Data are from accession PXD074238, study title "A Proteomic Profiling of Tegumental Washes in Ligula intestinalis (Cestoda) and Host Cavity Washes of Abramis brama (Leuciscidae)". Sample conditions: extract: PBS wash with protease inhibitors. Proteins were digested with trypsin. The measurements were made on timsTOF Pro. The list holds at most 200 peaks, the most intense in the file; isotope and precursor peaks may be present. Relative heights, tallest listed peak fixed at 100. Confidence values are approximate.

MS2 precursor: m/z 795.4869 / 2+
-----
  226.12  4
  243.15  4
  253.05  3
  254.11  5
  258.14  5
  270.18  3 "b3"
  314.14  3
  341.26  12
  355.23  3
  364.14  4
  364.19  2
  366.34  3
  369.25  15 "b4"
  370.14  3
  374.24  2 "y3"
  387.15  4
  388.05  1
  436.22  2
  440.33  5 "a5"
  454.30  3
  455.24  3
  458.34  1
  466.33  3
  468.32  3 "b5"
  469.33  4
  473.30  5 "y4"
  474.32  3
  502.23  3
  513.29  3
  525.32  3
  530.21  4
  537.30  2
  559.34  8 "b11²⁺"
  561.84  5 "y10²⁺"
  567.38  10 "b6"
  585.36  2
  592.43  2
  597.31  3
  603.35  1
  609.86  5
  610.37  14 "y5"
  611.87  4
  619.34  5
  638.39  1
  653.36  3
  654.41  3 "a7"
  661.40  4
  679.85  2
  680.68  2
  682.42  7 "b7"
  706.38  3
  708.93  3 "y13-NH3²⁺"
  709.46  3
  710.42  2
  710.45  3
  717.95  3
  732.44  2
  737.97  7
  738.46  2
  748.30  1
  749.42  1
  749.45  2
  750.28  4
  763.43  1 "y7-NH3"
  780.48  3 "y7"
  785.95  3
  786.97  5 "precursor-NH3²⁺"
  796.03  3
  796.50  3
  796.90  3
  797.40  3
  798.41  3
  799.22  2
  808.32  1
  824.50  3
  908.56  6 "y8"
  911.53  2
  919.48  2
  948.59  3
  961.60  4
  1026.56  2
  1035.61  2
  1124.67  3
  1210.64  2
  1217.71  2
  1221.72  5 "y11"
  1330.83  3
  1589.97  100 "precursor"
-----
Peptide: VGLVVVDKAVHVLNK
Confidence: very high
Modifications: none | Formula: C73H128N20O19 | Theoretical neutral mass: 1588.9665 Da | Backbone bonds with an ion: 9 of 14 | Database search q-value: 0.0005 | Neutral mass: 1588.959 Da | Stretches of unproven order: V1-L3, A9-V10, L13-K15